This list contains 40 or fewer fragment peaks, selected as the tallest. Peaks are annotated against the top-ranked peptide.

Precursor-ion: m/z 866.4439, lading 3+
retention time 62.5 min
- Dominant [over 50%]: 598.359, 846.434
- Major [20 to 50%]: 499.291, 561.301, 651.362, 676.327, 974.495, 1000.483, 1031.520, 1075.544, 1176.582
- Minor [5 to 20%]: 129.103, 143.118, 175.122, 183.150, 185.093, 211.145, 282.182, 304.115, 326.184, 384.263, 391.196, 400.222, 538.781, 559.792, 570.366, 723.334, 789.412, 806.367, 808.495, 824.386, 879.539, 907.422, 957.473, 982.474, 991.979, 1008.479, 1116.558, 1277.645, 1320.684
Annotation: y1 = 175.122 | int. PL-CO = 183.150 | int. PL = 211.145 | int. PLA = 282.182 | int. KGVV = 384.263 | y3 = 391.196 | b4 = 400.222 | b5 = 499.291 | y5 = 561.301 | a6 = 570.366 | b6 = 598.359 | y6 = 676.327 | y7 = 789.412 | b8 = 808.495 | y8 = 846.434 | b9 = 879.539 | y9-NH3 = 957.473 | y9 = 974.495 | y20-NH3++ = 991.979 | y20++ = 1000.483 | y10 = 1075.544 | y11 = 1176.582 | y12 = 1277.645 | b14 = 1320.684
Hits:
1. VDKGVVPLAGT[Dehydrated]DGETTTQGLDGLSER | 0.50
2. VDKGVVPLAGTDGE[Dehydrated]TTTQGLDGLSER | 0.30
3. VDKGVVPLAGTD[Dehydrated]GETTTQGLDGLSER | 0.05
Same sequence; the site is what is uncertain.

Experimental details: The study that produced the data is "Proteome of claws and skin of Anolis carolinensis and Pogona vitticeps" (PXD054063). Species listed for the study: Anolis carolinensis and Pogona vitticeps. Sample details: material: back skin. Protease used: trypsin. The instrument in this experiment was Orbitrap Exploris 480; ions were fragmented by HCD.